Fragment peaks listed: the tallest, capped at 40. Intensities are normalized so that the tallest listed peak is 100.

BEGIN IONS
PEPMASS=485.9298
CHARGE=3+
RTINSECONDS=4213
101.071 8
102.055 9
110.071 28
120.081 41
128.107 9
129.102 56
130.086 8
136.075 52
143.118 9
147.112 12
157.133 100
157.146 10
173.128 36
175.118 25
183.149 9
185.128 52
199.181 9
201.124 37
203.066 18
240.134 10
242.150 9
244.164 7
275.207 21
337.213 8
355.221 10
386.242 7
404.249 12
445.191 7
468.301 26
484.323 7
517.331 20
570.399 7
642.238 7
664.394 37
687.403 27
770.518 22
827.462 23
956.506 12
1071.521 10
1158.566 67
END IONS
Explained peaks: 147.11 = y1 | 275.21 = y2 | 404.25 = y3 | 517.33 = y4 | 664.39 = y5 | 827.46 = y6 | 956.51 = y7 | 1071.52 = y8 | 1158.57 = y9 | 185.13 = b2 | 129.10 = y1-H2O | 130.09 = y1-NH3 | 386.24 = y3-H2O | 157.13 = a2 | 173.13 = internal-LS-CO | 201.12 = internal-LS | 203.07 = internal-SD | 445.19 = internal-LSDE | 102.06 = E immonium | 120.08 = F immonium | 136.08 = Y immonium
Likeliest peptide: IALSDEYFIEKK
Confidence in the match: 99%
Modified residues: none; Molecular formula: C68H106N14O21; Theoretical neutral mass: 1454.7657 Da; Precursor error: +1.3 ppm; Cleavages seen: 10 of 11; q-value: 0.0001; Source protein: Citrate synthase (VC_2092, Q9KQA8); Residues: 348-359; Precursor neutral mass: 1454.768 Da; Residues whose order the peaks leave open: I1-A2

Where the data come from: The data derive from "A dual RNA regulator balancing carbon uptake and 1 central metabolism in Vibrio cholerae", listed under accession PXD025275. The sample analysed here came from Vibrio cholerae O1 biovar El Tor str. N16961. Sample conditions: material: cell lysate immunoprecipitate; genotype: wild type with SPA-tagged vcdP over-expression plasmid; treatment: anti-FLAG pull-down; medium: LB; time: mid-log phase. Protease used: trypsin. Fragmentation was carried out by HCD, with Q Exactive Plus as the instrument.